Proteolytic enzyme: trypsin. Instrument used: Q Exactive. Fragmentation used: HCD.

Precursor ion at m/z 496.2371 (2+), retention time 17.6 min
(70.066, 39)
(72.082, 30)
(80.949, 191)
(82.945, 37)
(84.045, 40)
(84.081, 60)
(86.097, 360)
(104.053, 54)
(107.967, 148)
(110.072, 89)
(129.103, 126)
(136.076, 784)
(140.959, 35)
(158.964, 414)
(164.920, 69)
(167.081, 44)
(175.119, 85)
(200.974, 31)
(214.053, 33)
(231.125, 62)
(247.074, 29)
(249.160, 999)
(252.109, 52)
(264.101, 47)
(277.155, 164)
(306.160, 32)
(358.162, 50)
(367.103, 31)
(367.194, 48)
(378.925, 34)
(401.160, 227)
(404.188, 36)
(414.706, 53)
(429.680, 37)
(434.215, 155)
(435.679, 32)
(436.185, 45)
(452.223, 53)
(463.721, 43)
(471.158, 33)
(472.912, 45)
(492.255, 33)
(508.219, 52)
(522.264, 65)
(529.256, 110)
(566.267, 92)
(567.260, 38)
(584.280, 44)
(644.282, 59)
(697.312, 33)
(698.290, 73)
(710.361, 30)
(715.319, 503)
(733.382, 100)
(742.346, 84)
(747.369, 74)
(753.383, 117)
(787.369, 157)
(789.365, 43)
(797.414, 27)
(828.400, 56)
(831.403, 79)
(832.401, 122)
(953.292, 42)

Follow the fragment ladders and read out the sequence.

Precursor m/z = 496.2371, charge = 2+, neutral mass = 990.460 Da.

y ladder, starting at 19.018 for water plus a proton, read from the C-terminus:
y2 264.101: +245.083 = maybe M + N; order not shown
y3 401.160: +137.059 = H
y4 529.256: +128.096 = K
y5 644.282: +115.026 = D
y6 715.319: +71.037 = A
y7 828.400: +113.081 = L/I
Spacing between the final y ion and MH+: 163.07 = Y

Putting the steps together: YLADKH[245.083 Da]. This is not a full sequence. Mass does not tell L from I, so L stands for either.

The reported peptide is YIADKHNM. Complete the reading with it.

245.083 Da is NM, whose residues add up to 245.083.
Whole peptide: calculated 990.459 Da, measured 990.460.

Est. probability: 0.99
Ions assigned: y2 264.101, y3 401.160, y4 529.256, y5 644.282, y6 715.319, y6++ 358.162, y7 828.400, y7++ 414.706, b2 277.155, y2-NH3 247.074, y6-H2O 697.312, y6-NH3 698.290, b6-H2O 710.361, a2 249.160, int HN 252.109, int ADKH 452.223, imm. K-NH3 84.081, imm. L/I 86.097, imm. M 104.053, imm. H 110.072, imm. Y 136.076